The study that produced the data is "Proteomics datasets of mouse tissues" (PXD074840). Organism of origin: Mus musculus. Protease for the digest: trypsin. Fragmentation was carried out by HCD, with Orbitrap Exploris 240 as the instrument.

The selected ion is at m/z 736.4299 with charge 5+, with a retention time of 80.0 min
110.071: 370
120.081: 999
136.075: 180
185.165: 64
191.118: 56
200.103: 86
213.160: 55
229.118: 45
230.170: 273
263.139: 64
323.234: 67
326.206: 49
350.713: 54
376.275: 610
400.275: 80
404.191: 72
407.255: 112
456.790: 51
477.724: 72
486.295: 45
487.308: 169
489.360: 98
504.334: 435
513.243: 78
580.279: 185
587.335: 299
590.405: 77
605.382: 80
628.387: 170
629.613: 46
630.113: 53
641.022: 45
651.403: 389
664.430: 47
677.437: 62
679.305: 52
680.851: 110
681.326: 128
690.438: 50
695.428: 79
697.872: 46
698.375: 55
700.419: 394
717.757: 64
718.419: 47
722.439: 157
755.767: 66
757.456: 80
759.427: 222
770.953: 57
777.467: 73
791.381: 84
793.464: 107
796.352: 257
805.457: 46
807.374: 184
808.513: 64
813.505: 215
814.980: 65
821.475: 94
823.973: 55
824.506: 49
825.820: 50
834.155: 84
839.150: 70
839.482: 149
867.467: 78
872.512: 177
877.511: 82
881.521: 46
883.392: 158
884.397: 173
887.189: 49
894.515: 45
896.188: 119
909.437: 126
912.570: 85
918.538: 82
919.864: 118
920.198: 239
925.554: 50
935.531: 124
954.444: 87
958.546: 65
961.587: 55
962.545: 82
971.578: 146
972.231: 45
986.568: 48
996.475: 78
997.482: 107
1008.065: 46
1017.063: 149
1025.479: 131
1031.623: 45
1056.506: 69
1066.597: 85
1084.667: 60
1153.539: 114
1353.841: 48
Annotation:
ion	m/z
y1 +K(+229.16)	376.275
y2 +Q	504.334
y3 +F	651.403
y3²⁺	326.206
y4 +A	722.439
b4	628.387
b5 +M	759.427
b6 +I	872.512
b7 +V	971.578
b8 +I	1084.667
b11 +VLG	1353.841
b17³⁺	757.456
b21³⁺	896.188
b22³⁺ +A	919.864
b23³⁺ +Q	962.545
y2-NH3	487.308
immonium H	110.071
immonium F	120.081
tag ion	230.170
b22³⁺ 13C	920.198
Proposed sequence: (+229.16)-LLGN(+0.98)MIVIVLGHHLGK(+229.16)DFTPAAQAAFQK(+229.16)
Probability correct: 95%
Modified residues: a TMT 6/10/11-plex tag on the N-terminus, deamidation on N4, a TMT 6/10/11-plex tag on K16 and a TMT 6/10/11-plex tag on K28; Precursor mass error: +0.9 ppm; Intensity explained: 41%; Backbone bonds with an ion: 14 of 27; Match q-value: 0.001; Order not fixed by the main ion series: L1-N4, V9-G11, H12-D17, F18-A21